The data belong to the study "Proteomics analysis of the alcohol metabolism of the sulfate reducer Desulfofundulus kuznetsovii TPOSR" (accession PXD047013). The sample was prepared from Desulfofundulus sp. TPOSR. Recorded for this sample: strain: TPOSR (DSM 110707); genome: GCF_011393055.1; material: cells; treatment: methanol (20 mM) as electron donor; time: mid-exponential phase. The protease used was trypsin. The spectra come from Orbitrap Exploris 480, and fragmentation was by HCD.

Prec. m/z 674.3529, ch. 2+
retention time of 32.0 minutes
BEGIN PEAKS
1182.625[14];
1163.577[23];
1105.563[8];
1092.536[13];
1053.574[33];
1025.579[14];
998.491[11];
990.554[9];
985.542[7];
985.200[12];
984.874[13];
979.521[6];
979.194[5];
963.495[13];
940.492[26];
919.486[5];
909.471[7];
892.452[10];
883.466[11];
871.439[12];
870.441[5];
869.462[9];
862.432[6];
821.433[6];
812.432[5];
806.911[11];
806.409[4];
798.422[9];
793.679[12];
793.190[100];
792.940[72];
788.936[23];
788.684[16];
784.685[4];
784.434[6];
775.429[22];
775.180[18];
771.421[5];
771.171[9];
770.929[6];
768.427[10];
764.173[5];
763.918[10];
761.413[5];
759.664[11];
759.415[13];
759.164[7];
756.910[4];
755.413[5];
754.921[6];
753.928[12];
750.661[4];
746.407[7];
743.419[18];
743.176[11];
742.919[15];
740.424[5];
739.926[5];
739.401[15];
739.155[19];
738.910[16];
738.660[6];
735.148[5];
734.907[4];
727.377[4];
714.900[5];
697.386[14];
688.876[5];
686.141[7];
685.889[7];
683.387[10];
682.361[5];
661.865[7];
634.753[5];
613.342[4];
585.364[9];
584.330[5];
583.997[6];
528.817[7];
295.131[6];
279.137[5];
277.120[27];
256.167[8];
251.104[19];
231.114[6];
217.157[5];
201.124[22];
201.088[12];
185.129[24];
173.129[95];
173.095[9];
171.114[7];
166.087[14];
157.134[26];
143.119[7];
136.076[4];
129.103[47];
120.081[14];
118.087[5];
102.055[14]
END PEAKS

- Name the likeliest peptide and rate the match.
  ALAEAAREAGLEF
Confidence: 0.99

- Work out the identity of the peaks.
  y1 166.087 | y2 295.131 | y8 892.452 | y9 963.495 | y10 1092.536 | y11 1163.577 | b2 185.129 | b3 256.167 | b7 683.387 | b8 812.432 | b9 883.466 | b10 940.492 | b11 1053.574 | b12 1182.625 | y2-H2O 277.120 | a2 157.134 | a8 784.434 | a11 1025.579 | immonium E 102.055 | immonium F 120.081

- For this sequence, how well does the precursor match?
  The calculated m/z is 674.3488, so the error is +6.1 ppm.

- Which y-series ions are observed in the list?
  y1, y2, y8, y9, y10 and y11.